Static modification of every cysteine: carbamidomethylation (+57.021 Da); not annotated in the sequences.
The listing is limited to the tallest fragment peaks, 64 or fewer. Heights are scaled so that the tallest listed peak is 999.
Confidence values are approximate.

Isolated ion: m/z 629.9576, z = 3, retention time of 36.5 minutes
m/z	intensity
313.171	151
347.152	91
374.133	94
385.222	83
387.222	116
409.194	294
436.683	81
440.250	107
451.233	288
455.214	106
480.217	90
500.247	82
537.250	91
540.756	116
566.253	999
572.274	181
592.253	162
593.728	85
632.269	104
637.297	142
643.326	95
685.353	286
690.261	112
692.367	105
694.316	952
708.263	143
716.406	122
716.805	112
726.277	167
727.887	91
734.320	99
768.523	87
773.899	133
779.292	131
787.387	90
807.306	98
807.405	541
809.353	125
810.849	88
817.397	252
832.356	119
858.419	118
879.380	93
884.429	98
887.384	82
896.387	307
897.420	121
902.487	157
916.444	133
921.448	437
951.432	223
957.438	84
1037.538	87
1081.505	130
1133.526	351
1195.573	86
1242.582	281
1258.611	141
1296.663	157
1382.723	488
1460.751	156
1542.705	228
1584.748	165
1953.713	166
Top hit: AVASM(+15.99)FGESANLQDFER, highly likely, 90%
Modifications: oxidation on M5
Formula: C80H122N22O29S
Calculated monoisotopic mass: 1886.8469 Da
Bond coverage: 6 of 16
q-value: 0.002
From protein: DUF3300 domain-containing protein (SAMN05444388_102334, A0A1M5J0N9)
Residues: 41-57
Protein's organism: Flavobacterium johnsoniae
Precursor neutral mass: 1886.851 Da
Peaks accounted for: 451.233 (y3), 694.316 (y5), 807.405 (y6), 809.353 (b8), 896.387 (b9), 921.448 (y7), 1258.611 (b13-CH4SO)

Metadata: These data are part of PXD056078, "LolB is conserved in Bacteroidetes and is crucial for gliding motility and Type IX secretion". Origin (species): Flavobacterium johnsoniae. The peptides result from digestion with trypsin. MS used: timsTOF Pro.